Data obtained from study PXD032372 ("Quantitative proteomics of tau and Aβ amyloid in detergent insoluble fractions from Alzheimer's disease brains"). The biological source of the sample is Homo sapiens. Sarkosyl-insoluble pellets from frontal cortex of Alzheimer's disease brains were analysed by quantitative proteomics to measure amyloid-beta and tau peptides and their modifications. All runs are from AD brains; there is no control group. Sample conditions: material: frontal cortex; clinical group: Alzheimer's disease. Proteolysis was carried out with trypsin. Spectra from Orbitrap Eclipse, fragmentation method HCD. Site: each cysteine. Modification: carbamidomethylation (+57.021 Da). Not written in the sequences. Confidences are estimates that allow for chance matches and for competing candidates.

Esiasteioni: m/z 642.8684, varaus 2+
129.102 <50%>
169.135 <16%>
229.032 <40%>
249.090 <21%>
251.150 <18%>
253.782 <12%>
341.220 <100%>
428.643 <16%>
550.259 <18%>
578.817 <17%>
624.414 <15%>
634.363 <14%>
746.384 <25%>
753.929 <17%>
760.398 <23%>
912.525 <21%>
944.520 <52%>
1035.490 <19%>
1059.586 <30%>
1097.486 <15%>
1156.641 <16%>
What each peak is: 341.22 y3, 624.41 y6, 912.53 y9, 1059.59 y10, 1156.64 y11, 578.82 y11++, 760.40 b7, 944.52 b9, 129.10 y1-H2O, 634.36 prec-NH3++
Rank 1: KPFSSNVIAPPK [high, 99%]
Calculated monoisotopic mass: 1283.7238 Da
Precursor error: -1.2 ppm
Cleavages seen: 6 of 11
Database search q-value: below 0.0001
Protein match: Cytoplasmic polyadenylation element-binding protein 3 (CPEB3, Q8NE35)
Position in protein: 294-305
Species: Homo sapiens
Order not shown by the fragments: S4-N6, I8-A9, P10-K12